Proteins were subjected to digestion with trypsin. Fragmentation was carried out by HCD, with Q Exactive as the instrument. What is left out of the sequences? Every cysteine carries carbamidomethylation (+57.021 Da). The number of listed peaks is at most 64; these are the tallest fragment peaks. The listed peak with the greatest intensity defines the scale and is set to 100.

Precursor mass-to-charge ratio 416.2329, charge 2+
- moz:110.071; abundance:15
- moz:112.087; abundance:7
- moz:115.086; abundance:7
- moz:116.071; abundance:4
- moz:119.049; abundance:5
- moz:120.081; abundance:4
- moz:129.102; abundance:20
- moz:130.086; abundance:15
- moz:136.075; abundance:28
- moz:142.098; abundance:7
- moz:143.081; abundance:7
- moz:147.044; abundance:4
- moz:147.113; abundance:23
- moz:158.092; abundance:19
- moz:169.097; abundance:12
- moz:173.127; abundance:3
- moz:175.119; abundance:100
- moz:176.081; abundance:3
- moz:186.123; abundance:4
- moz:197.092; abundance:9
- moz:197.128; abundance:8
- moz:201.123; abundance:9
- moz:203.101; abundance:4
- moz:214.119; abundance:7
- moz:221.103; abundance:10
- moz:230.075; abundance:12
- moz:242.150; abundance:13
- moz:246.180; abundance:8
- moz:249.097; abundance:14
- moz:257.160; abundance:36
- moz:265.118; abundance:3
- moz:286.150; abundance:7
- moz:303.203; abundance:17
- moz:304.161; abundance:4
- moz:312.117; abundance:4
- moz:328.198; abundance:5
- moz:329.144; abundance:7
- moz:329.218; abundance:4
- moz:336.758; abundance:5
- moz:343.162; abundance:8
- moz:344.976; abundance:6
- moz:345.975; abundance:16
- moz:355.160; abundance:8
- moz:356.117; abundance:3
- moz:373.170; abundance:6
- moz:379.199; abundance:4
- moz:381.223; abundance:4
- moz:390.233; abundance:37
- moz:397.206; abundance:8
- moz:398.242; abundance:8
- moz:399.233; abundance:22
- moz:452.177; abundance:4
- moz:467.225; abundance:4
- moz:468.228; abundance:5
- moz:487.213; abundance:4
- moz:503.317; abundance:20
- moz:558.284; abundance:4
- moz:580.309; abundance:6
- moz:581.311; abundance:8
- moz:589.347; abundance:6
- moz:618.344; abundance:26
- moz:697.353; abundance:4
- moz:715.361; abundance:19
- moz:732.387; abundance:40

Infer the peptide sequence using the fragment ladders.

From precursor m/z 416.2329 and charge 2+, the neutral mass comes to 830.451 Da.

y ladder from the C-terminus, baseline water + proton = 19.018:
y1 147.113: +128.095 = K
y2 246.180: +99.067 = V
y3 303.203: +57.023 = G
y4 390.233: +87.030 = S
y5 503.317: +113.084 = L/I
y6 618.344: +115.027 = D
y7 732.387: +114.043 = N
End of the y ladder to MH+: 99.07 = V

For the b series, read from the N-terminus and start from a proton (1.007):
b2 214.119: +213.112 = a gap consistent with G + R, or N + V
b3 329.144: +115.025 = D

Result: VNDLSGVK, 830.450 Da (calculated). The mass differences alone cannot distinguish L from I.

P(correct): 99%
Matched peaks: 129.102 [y1-H2O] | 130.086 [y1-NH3] | 147.113 [y1] | 186.123 [a2] | 197.092 [b2-NH3] | 214.119 [b2] | 246.180 [y2] | 303.203 [y3] | 312.117 [b3-NH3] | 329.144 [b3] | 343.162 [NDL internal] | 373.170 [DLSG internal] | 390.233 [y4] | 503.317 [y5] | 618.344 [y6] | 715.361 [y7-NH3] | 732.387 [y7]